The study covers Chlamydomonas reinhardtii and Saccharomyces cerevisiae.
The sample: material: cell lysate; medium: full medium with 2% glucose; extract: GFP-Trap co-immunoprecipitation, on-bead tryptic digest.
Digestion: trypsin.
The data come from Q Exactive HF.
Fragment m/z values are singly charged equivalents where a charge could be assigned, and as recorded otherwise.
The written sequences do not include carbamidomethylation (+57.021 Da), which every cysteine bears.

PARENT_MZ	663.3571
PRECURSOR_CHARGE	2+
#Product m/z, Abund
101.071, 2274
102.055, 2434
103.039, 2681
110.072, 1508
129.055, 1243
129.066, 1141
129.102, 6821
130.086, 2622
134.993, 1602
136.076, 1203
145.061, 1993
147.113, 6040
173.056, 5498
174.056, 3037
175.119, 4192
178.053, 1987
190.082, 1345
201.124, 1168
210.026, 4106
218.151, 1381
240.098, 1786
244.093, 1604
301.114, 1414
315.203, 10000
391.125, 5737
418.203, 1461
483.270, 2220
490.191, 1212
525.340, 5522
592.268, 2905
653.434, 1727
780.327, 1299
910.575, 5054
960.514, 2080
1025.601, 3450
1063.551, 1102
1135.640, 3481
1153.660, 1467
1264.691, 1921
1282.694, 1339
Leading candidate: (+43.01)-EQDGSLKPLPAK
ID confidence: 90%
Modified residues: carbamylation on the N-terminus
Chemical formula: C57H96N16O20
Monoisotopic mass: 1324.6987 Da
Matched intensity: 58%
Protein's organism: Saccharomyces cerevisiae
Order not shown by the fragments: G4-L6, P8-L9
Fragment annotation: immonium Q at 101.071 | immonium E at 102.055 | y1-H2O at 129.102 | y1-NH3 at 130.086 | a1 at 145.061 | y1 at 147.113 | b1 at 173.056 | y2-NH3 at 201.124 | y2 at 218.151 | int(QD) at 244.093 | b2 at 301.114 | y3 at 315.203 | y5 at 525.340 | y6 at 653.434 | y9 at 910.575 | y10 at 1025.601 | y11-H2O at 1135.640 | y11 at 1153.660